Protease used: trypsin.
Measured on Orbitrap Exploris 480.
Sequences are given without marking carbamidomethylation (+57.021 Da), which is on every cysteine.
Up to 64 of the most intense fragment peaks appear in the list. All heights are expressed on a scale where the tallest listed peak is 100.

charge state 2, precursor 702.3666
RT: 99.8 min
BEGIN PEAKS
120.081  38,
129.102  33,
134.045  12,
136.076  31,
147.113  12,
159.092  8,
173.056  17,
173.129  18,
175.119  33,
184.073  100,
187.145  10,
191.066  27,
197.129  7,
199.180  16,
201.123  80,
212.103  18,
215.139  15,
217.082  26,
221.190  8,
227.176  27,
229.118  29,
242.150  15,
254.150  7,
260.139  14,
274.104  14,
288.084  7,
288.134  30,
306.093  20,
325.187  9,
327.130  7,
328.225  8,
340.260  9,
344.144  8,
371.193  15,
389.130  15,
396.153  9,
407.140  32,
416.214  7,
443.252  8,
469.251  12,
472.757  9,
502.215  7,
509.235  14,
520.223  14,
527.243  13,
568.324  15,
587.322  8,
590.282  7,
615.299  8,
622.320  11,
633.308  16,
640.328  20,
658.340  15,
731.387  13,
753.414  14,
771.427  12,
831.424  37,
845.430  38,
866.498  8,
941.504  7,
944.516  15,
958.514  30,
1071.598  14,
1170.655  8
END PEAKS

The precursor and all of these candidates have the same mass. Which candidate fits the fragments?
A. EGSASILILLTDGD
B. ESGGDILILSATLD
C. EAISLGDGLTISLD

Choice A, EGSASILILLTDGD.

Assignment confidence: 99%
Fragment ions: 134.045 [y1], 191.066 [y2], 306.093 [y3], 407.140 [y4], 520.223 [y5], 633.308 [y6], 274.104 [b3], 658.340 [b7], 771.427 [b8], 173.056 [y2-H2O], 288.084 [y3-H2O], 389.130 [y4-H2O], 502.215 [y5-H2O], 615.299 [y6-H2O], 327.130 [b4-H2O], 527.243 [b6-H2O], 640.328 [b7-H2O], 753.414 [b8-H2O], 866.498 [b9-H2O], 328.225 [internal LLT], 340.260 [internal ILI], 443.252 [internal LLTD]